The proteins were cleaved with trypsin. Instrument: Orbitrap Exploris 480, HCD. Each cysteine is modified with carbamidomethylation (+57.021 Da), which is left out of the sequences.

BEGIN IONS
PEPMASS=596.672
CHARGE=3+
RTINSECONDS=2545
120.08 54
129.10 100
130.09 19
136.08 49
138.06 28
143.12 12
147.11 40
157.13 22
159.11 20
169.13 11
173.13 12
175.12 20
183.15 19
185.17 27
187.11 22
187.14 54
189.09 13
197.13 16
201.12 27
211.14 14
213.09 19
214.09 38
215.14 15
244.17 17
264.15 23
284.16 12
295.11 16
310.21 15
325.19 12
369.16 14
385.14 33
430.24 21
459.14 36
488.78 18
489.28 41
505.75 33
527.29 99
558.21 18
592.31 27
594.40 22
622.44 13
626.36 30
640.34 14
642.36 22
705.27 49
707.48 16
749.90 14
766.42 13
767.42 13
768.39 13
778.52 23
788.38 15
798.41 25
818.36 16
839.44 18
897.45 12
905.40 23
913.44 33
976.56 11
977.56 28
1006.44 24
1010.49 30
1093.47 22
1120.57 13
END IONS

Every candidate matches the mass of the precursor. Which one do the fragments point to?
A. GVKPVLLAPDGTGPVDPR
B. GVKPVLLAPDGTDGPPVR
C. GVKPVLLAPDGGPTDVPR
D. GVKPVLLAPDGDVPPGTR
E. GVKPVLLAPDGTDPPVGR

Chosen: D (GVKPVLLAPDGDVPPGTR). The matched b and y ions number 9 for A, 9 for B, 8 for C, 12 for D and 9 for E.

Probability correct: 99%
Peak labels:
| m/z | ion |
|---|---|
| 129.10 | a(2) |
| 175.12 | y(1) |
| 264.15 | y(5)(2+) |
| 310.21 | int(PVL) |
| 385.14 | int(PDGD) |
| 430.24 | y(4) |
| 505.75 | y(10)(2+) |
| 527.29 | y(5) |
| 594.40 | b(6) |
| 626.36 | y(6) |
| 707.48 | b(7) |
| 778.52 | b(8) |
| 798.41 | y(8) |
| 913.44 | y(9) |
| 1010.49 | y(10) |